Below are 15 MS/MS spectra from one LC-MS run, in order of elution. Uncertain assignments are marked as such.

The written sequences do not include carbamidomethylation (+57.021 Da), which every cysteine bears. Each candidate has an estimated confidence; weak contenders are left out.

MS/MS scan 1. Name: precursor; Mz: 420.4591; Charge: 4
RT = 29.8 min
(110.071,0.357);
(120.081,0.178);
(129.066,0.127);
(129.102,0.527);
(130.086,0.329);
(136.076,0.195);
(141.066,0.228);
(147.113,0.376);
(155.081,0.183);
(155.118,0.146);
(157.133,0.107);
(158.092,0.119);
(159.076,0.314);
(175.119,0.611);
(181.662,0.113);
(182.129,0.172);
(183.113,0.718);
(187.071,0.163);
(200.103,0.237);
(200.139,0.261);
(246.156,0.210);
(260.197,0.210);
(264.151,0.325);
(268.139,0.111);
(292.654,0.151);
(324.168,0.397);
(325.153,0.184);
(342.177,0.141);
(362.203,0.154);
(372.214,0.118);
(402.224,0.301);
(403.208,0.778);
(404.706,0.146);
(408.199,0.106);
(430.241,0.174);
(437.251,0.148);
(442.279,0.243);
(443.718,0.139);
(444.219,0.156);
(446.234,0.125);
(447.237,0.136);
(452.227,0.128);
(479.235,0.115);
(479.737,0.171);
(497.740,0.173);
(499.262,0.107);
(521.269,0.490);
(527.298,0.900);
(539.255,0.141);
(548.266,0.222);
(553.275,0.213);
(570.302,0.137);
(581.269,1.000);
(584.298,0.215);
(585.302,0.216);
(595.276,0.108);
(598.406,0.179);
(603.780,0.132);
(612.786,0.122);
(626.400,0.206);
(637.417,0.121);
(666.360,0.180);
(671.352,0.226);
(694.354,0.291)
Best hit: QVNLETGEHTAHSQK, 0.99
Matched intensity: 30% | Bond coverage: 10 of 14 | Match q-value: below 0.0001 | Species: Mycobacterium tuberculosis | Order not fixed by the main ion series: Q1-N3, G7-E8, S13-Q14
Fragment ions: Imm-H 110.071, y1-H2O 129.102, y1-NH3 130.086, y1 147.113, a2 200.139, b3-H2O 324.168, b3-NH3 325.153, b3 342.177, y3 362.203, y7²⁺ 404.706, b4-H2O 437.251, y9²⁺ 497.740, y4 499.262, y10-H2O²⁺ 539.255, y10²⁺ 548.266, y5-NH3 553.275, y5 570.302, b5 584.298, y11-H2O²⁺ 603.780, y11²⁺ 612.786, y6 671.352

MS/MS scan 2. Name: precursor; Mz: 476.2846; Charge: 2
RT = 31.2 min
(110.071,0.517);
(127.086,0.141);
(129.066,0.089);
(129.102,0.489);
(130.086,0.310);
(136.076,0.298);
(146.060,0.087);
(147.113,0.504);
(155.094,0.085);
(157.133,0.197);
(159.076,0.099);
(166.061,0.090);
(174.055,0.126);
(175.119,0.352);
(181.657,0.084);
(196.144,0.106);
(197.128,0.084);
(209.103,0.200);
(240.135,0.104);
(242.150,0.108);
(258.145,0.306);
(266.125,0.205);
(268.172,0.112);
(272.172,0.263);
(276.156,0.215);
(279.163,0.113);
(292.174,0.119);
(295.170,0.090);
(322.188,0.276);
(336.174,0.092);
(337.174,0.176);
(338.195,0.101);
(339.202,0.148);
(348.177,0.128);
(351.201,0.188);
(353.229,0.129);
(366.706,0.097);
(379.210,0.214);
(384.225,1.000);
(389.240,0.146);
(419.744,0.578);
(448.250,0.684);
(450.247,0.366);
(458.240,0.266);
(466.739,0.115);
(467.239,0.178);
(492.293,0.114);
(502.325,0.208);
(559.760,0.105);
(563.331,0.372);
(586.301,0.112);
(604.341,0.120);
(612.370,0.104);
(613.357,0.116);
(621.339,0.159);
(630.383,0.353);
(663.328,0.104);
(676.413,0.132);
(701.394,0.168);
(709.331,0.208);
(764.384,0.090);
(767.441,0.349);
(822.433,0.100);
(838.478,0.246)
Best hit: IAHQIIEK, 0.99
Matched intensity: 56% | Bond coverage: 7 of 7 | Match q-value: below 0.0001 | Species: Mycobacterium tuberculosis | Order not fixed by the main ion series: none
Fragment ions: Imm-H 110.071, y1-H2O 129.102, y1-NH3 130.086, y1 147.113, a2 157.133, internal-AH 209.103, internal-QI 242.150, y2-H2O 258.145, internal-HQ 266.125, y2 276.156, b3 322.188, internal-HQI 379.210, y6²⁺ 384.225, y3 389.240, y7²⁺ 419.744, b4 450.247, internal-HQII 492.293, y4 502.325, b5 563.331, y5-H2O 612.370, y5-NH3 613.357, y5 630.383, b6 676.413, y6 767.441, y7 838.478

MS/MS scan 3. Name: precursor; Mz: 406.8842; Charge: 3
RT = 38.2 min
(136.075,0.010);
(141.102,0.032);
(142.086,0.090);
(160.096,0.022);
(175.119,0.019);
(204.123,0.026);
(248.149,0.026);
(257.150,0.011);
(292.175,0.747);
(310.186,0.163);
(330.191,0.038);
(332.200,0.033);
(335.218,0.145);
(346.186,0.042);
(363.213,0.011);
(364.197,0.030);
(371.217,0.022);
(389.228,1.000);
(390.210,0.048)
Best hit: RRDEMGLSVR, 0.60
Fragment ions: y1 175.119

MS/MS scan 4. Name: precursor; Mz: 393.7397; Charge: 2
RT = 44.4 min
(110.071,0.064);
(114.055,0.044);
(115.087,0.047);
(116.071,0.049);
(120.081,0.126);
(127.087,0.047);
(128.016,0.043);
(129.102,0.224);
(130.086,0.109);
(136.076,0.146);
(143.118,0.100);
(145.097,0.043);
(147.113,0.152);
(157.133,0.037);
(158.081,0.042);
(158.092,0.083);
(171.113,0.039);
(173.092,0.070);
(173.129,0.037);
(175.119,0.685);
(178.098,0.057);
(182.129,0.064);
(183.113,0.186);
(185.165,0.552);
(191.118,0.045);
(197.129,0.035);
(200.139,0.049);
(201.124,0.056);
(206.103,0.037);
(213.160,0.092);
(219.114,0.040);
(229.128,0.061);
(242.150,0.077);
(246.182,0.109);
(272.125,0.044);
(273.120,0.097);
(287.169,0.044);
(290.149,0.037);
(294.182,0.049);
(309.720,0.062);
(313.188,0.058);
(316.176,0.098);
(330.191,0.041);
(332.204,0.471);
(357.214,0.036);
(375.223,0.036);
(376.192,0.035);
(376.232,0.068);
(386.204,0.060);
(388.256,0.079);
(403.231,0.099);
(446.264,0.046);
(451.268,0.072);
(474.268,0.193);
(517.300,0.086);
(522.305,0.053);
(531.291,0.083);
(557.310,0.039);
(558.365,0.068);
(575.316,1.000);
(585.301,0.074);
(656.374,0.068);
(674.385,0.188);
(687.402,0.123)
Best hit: VGLAAEVK, 0.80; or VAVGDVVK, 0.10
Fragment ions (best match): a2 129.102, y1-NH3 130.086, y1 147.113, y2 246.182, y3-H2O 357.214, y3 375.223, y4 446.264, y5 517.300, y7 687.402

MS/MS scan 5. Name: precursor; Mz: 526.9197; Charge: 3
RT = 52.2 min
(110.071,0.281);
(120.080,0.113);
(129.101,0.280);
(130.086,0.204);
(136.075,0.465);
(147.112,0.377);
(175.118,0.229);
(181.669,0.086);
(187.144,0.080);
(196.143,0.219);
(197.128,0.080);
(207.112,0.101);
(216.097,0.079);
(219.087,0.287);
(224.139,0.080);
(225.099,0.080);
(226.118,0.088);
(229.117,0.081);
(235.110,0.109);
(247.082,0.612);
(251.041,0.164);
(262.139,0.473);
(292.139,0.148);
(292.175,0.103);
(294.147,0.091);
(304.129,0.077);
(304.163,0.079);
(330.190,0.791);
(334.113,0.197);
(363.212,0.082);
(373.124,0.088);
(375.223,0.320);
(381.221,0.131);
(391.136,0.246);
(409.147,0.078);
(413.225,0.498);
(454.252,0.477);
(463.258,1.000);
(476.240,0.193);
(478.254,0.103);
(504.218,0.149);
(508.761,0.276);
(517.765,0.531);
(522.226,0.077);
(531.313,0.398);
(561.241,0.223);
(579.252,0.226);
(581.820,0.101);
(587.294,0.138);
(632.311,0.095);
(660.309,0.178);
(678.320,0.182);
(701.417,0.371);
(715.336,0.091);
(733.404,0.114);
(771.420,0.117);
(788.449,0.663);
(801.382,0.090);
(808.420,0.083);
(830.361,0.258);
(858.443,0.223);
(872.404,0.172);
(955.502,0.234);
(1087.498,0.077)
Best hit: GTYAVSQACIPHM(+15.99)K, 0.90
Matched intensity: 14% | Bond coverage: 4 of 13 | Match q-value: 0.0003 | Species: Mycobacterium tuberculosis | Order not fixed by the main ion series: G1-V5, S6-Q7, A8-H12
Fragment ions: Imm-H 110.071, y1-H2O 129.101, y1-NH3 130.086, Imm-Y 136.075, y1 147.112, y2 294.147, b3-H2O 304.129, y7 872.404, y9 1087.498

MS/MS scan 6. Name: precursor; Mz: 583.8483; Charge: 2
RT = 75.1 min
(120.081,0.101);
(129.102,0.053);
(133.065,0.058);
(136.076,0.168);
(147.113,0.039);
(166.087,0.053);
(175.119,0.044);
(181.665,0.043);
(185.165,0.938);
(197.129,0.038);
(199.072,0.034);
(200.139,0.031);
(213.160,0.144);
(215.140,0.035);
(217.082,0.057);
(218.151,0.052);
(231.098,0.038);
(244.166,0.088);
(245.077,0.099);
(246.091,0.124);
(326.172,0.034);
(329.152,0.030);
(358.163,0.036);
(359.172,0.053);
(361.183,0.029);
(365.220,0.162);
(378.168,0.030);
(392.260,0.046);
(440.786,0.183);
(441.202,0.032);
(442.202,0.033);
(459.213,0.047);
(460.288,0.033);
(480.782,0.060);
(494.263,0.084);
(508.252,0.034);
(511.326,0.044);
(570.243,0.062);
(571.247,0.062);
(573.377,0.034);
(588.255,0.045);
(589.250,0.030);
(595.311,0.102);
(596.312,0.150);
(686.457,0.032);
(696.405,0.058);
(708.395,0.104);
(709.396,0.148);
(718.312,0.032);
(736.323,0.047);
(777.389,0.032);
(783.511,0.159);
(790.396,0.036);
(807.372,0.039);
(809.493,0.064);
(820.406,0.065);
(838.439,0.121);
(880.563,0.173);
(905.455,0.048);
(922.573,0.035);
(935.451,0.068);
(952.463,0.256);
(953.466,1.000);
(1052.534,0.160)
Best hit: ATNPPLLLATR, 0.90
Matched intensity: 11% | Bond coverage: 6 of 10 | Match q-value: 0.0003 | Species: Mycobacterium tuberculosis | Order not fixed by the main ion series: A1-N3, L8-T10
Fragment ions: y1 175.119, y7²⁺ 392.260, y8²⁺ 440.786, y4 460.288, y5 573.377, y6 686.457, y7 783.511, y8 880.563
Probable co-eluting peptide: MNIIANPGIPK (2+, m/z 584.33): y1 147.113, y2 244.166, b2 246.091, y5 511.326, y7 696.405, y8 809.493, y9 922.573

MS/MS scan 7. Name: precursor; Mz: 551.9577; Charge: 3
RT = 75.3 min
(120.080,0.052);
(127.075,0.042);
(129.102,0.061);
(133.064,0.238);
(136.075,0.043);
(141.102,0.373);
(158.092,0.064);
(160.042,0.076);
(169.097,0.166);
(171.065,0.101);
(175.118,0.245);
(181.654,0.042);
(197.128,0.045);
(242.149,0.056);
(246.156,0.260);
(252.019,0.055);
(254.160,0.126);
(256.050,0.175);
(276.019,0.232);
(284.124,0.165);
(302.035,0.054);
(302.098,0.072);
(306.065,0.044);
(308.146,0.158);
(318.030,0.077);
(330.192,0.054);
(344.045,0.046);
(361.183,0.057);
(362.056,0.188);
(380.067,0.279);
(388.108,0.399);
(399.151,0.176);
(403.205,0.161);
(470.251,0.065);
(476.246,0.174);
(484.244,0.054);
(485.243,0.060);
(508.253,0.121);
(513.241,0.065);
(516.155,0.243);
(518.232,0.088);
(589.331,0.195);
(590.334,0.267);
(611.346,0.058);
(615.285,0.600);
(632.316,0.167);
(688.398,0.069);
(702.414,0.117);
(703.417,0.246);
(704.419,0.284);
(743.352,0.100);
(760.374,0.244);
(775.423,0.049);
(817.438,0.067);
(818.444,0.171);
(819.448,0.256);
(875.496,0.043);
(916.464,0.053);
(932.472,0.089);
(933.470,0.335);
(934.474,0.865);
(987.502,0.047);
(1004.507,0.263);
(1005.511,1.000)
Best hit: VAAQQLLDTVPDNGGR, 0.90
Matched intensity: 13% | Bond coverage: 6 of 15 | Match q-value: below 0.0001 | Species: Mycobacterium tuberculosis | Order not fixed by the main ion series: V1-A3, Q4-L6, L7-V10, N13-G15
Fragment ions: y1-NH3 158.092, y1 175.118, b3 242.149, y6²⁺ 308.146, y4 403.205, y5 518.232, b6 611.346, y6 615.285

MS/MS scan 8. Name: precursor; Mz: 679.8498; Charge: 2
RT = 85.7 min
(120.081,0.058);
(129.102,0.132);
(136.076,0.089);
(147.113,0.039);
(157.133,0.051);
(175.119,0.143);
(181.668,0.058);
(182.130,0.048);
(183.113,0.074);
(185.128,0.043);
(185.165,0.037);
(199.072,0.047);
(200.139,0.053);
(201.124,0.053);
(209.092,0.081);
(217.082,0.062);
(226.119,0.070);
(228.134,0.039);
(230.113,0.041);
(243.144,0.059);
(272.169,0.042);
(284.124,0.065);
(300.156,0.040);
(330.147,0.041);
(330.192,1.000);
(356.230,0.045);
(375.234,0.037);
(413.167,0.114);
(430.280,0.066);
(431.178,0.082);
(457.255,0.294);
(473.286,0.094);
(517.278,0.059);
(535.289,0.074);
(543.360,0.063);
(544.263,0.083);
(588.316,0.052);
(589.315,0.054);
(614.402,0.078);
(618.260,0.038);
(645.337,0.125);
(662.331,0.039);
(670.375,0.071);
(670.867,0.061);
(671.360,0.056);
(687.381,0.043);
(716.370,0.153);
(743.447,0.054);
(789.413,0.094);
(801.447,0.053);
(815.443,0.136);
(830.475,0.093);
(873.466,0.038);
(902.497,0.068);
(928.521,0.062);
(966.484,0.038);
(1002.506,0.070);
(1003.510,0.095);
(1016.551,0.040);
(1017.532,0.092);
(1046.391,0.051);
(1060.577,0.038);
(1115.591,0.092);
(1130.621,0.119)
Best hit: (+42.01)-TASELVAGDLAGGR, 0.99
Matched intensity: 22% | Bond coverage: 7 of 13 | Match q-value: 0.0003 | Species: Mycobacterium tuberculosis | Order not fixed by the main ion series: T1-E4, L10-G13
Fragment ions: y1 175.119, internal-VAG 228.134, b3-H2O 284.124, internal-DLA 300.156, b4-H2O 413.167, b4 431.178, y5 473.286, b5 544.263, y6 588.316, y7 645.337, y8 716.370, y9 815.443, y10 928.521

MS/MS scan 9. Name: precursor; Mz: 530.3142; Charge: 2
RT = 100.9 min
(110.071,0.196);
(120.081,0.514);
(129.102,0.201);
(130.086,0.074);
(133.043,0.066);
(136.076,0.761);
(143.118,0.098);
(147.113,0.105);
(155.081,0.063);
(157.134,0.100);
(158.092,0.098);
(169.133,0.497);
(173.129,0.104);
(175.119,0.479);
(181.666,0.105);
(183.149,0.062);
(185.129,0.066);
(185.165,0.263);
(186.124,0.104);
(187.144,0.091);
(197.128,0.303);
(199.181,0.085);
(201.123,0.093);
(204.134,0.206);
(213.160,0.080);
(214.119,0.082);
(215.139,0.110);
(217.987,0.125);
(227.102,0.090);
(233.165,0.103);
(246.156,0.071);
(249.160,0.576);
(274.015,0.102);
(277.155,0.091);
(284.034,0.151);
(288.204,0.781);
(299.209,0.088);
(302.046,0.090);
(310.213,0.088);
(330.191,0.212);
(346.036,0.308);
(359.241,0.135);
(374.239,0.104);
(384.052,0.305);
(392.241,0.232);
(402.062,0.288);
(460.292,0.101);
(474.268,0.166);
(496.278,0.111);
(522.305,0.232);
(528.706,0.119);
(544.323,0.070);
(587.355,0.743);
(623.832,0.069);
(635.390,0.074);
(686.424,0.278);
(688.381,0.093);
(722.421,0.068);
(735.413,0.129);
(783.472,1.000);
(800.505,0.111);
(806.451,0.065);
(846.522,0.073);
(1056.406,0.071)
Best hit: YLPVLADLR, 0.99
Matched intensity: 54% | Bond coverage: 6 of 8 | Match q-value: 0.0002 | Species: Mycobacterium tuberculosis | Order not fixed by the main ion series: Y1-L2, A6-D7
Fragment ions: Imm-Y 136.076, internal-LA-CO 157.134, y1-NH3 158.092, internal-PV-CO 169.133, y1 175.119, internal-LA 185.129, internal-VL-CO 185.165, internal-PV 197.128, internal-VL 213.160, a2 249.160, b2 277.155, y2 288.204, internal-LPV 310.213, y7²⁺ 392.241, y4 474.268, internal-PVLAD 496.278, y5 587.355, y6 686.424, y7 783.472

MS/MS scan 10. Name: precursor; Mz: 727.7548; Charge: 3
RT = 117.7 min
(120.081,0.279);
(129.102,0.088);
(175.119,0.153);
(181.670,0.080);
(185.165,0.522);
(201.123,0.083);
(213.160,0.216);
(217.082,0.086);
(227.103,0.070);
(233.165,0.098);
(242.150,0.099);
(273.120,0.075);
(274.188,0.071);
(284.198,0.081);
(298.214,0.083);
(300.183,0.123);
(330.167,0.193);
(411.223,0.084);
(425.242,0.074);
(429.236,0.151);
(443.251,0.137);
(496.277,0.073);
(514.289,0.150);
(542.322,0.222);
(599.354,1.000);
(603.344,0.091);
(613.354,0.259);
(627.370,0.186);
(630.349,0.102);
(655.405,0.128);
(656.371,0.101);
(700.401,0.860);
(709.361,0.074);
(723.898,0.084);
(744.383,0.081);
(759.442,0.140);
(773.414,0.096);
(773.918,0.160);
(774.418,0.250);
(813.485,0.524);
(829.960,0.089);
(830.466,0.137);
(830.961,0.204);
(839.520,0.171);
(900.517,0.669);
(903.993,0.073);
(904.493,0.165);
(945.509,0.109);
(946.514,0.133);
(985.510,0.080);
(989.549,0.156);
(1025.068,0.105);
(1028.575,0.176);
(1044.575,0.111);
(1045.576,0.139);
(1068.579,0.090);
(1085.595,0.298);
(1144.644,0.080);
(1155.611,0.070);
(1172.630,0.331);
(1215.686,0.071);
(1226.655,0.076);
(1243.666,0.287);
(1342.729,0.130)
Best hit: VISELIAIVASGQSLTPEVVR, 0.99
Matched intensity: 63% | Bond coverage: 15 of 20 | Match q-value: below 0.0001 | Species: Mycobacterium tuberculosis | Order not fixed by the main ion series: V1-I2, S3-E4, A7-I8, P17-V19
Fragment ions: y1 175.119, a2 185.165, internal-IS 201.123, b2 213.160, internal-SE 217.082, internal-PE 227.103, internal-SGQ 273.120, y2 274.188, internal-AIV 284.198, internal-LIA 298.214, y5²⁺ 300.183, internal-ISE 330.167, b4-H2O 411.223, internal-PEVV 425.242, b4 429.236, internal-ISEL 443.251, b5 542.322, y5 599.354, b6 655.405, y6 700.401, y7 813.485, b8 839.520, y8 900.517, y9 1028.575, y10-NH3 1068.579, y10 1085.595, y11-NH3 1155.611, y11 1172.630, y12 1243.666, y13 1342.729

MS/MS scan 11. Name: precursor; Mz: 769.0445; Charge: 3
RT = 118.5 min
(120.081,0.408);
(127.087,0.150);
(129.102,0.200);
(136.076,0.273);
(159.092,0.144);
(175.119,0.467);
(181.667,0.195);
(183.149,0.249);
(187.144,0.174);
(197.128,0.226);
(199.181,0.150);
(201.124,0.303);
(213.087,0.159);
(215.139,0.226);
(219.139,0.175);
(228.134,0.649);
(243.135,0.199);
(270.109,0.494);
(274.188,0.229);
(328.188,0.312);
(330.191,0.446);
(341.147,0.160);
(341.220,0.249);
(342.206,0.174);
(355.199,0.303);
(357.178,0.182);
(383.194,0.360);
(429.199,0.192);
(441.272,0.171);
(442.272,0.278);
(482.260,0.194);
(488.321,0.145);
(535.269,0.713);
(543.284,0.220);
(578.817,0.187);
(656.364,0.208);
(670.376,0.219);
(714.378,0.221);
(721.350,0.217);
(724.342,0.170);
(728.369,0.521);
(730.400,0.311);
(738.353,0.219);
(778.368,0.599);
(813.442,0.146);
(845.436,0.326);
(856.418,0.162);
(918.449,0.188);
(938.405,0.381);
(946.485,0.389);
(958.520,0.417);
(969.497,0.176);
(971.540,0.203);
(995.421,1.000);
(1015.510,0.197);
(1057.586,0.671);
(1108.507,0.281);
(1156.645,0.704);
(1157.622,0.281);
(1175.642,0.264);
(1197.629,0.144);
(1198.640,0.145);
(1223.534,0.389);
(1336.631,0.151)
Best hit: LNLEPGMTLLDIGCGWGATMR, 0.99
Matched intensity: 36% | Bond coverage: 13 of 20 | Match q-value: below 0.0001 | Species: Mycobacterium tuberculosis | Order not fixed by the main ion series: L1-N2, P5-T8, G17-M20
Fragment ions: Imm-W 159.092, y1 175.119, b2 228.134, b3 341.220, internal-LLD 342.206, internal-NLE 357.178, y5 535.269, y6 721.350, b7-NH3 738.353, y7 778.368, b8 856.418, y17²⁺ 918.449, y8 938.405, b9 969.497, y9 995.421, y10 1108.507, b11 1197.629, b11 iso1 1198.640, y11 1223.534, y12 1336.631

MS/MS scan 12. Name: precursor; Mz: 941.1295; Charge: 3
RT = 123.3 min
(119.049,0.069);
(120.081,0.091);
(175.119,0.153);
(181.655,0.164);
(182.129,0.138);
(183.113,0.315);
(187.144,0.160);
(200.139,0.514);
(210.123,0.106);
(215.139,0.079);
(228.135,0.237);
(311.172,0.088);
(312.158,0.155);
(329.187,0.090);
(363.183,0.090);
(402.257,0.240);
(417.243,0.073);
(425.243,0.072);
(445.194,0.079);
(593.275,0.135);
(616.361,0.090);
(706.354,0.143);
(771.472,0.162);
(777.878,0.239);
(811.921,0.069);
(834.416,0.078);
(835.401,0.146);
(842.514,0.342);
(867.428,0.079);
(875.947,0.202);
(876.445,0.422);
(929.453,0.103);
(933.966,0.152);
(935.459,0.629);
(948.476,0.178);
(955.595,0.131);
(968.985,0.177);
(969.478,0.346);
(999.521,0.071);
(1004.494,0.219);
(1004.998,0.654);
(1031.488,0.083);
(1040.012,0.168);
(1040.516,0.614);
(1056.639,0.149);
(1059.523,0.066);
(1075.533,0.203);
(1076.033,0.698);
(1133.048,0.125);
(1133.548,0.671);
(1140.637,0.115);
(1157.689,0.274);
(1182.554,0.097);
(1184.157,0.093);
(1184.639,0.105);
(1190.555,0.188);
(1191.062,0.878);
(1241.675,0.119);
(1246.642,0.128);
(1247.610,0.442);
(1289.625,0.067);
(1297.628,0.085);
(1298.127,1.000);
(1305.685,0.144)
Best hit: QVTLDDAAAADELFSILMGEDVDARR, 0.90
Matched intensity: 34% | Bond coverage: 12 of 25 | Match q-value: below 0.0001 | Species: Mycobacterium tuberculosis | Order not fixed by the main ion series: Q1-V2, A10-D11, E12-D21, V22-D23, A24-R25
Fragment ions: Imm-F 120.081, y1 175.119, a2 200.139, b2-H2O 210.123, b2 228.135, b3-H2O 311.172, b3-NH3 312.158, b3 329.187, y3 402.257, b4-NH3 425.243, internal-TLDD 445.194, y5 616.361, b9-H2O 867.428, y15²⁺ 875.947, y15²⁺ iso1 876.445, precursor-NH3³⁺ 935.459, y17²⁺ 968.985, y17²⁺ iso1 969.478, y18²⁺ 1004.494, y19-NH3²⁺ 1031.488, y19²⁺ 1040.012, y20²⁺ 1075.533, y21²⁺ 1133.048, y22²⁺ 1190.555, y24²⁺ 1297.628

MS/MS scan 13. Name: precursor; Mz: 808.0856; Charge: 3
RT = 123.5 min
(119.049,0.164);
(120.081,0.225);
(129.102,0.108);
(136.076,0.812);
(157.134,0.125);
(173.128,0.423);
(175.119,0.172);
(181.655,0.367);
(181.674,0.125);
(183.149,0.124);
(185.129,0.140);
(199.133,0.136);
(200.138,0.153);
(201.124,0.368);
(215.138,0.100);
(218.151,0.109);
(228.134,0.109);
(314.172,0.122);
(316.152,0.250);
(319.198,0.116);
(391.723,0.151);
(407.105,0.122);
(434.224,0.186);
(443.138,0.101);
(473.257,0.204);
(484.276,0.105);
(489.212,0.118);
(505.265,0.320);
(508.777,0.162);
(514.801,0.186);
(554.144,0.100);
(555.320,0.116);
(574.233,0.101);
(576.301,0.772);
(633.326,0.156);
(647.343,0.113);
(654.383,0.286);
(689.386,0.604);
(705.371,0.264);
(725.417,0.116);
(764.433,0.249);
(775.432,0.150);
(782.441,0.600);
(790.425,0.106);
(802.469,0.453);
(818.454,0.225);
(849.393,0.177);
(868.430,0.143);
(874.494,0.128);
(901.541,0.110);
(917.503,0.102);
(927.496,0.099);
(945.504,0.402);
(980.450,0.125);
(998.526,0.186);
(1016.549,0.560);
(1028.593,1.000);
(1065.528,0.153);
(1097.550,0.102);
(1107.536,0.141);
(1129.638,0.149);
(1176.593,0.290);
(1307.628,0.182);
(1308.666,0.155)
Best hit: IAAETFTDMLEATPLLQSAMLR, 0.90
Matched intensity: 23% | Bond coverage: 9 of 21 | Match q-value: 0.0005 | Species: Mycobacterium tuberculosis | Order not fixed by the main ion series: I1-A2, A3-F6, T7-D8, L10-A12, P14-L15, Q17-L21
Fragment ions: Imm-F 120.081, a2 157.134, y1 175.119, b2 185.129, internal-LEA 314.172, y4-NH3 473.257, y9²⁺ 514.801, b6 633.326, y6 705.371, y7 818.454, b8 849.393, b9 980.450, y9 1028.593, y10 1129.638
Probable co-eluting peptide: TPTIAAVAGYALGGGCELAM(+15.99)MCDVLIAADTAK (4+, m/z 807.64): y2 218.151, y3 319.198, y4 434.224, b5 484.276, y5 505.265, y6 576.301, b7 654.383, y7 689.386, b8 725.417, b9 782.441, y8 802.469, y9 901.541, b10 945.504, y11 1176.593, y12 1307.628

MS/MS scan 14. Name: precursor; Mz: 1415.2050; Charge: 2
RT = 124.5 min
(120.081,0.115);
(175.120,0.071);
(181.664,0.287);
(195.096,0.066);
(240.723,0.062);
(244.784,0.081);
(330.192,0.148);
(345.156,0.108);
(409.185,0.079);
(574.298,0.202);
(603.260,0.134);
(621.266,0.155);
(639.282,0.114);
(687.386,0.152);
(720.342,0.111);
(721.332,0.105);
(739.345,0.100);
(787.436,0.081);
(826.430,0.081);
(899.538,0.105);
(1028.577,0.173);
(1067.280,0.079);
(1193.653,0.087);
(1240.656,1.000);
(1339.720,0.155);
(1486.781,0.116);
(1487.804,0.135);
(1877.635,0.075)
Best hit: EFFNTVYLDDVFVPDELVLGEVNR, 0.90
Matched intensity: 64% | Bond coverage: 9 of 23 | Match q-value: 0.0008 | Species: Mycobacterium tuberculosis | Order not fixed by the main ion series: E1-T5, V6-V11, P14-D15, L17-V18, G20-N23
Fragment ions: Imm-F 120.081, y1 175.120, internal-FFN 409.185, y5 574.298, b5-H2O 621.266, b5 639.282, y6 687.386, b6-H2O 720.342, b6-NH3 721.332, y8 899.538, y9 1028.577, y11 1240.656, y12 1339.720, y13 1486.781

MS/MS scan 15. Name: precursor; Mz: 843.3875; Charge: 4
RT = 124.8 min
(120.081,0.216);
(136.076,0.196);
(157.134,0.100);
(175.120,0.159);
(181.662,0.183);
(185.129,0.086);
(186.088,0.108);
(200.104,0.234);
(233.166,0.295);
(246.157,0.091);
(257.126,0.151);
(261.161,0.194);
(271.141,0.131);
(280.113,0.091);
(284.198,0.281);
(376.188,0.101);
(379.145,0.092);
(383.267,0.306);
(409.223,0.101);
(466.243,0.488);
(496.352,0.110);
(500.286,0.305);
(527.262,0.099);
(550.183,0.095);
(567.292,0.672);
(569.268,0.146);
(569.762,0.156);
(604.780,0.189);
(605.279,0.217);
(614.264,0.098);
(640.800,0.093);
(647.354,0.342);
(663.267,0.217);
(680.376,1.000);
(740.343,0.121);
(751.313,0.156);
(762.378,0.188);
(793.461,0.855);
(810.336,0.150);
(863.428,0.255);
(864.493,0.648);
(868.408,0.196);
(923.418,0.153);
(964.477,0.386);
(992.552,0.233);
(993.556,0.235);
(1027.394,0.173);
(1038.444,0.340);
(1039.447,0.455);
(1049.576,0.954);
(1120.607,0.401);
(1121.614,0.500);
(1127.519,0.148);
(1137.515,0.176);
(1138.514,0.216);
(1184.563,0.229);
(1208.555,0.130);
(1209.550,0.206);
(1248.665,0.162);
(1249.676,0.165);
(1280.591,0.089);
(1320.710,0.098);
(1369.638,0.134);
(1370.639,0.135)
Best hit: CFASDVAM(+15.99)EVTTDAVQLFGGAGYTTDFPVER, 0.90
Matched intensity: 20% | Bond coverage: 11 of 30 | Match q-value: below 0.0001 | Species: Mycobacterium tuberculosis | Order not fixed by the main ion series: C1-A3, S4-A7, M8-E9, V10-F18, G19-A21, G22-Y23, P28-E30
Fragment ions: Imm-F 120.081, Imm-Y 136.076, y1 175.120, a2 280.113, b3 379.145, y4 500.286, y5 647.354, b7 751.313, y6 762.378, y7 863.428, y8 964.477, b9 1027.394, y10 1184.563, y13 1369.638, y13 iso1 1370.639
Probable co-eluting peptide: IFDDGDFLDVAAQAGQAIITGYAR (3+, m/z 843.09): y2 246.157, b2 261.161, b3 376.188, y3 409.223, y4 466.243, y5 567.292, b6 663.267, y6 680.376, y7 793.461, b7 810.336, y8 864.493, b8 923.418, y9 992.552, b9 1038.444, y10 1049.576, b10 1137.515, b11 1208.555

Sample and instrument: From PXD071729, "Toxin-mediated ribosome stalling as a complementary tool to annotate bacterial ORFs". The sample analysed here came from Mycobacterium tuberculosis H37Rv. Protease used: trypsin. Measured on Orbitrap Eclipse.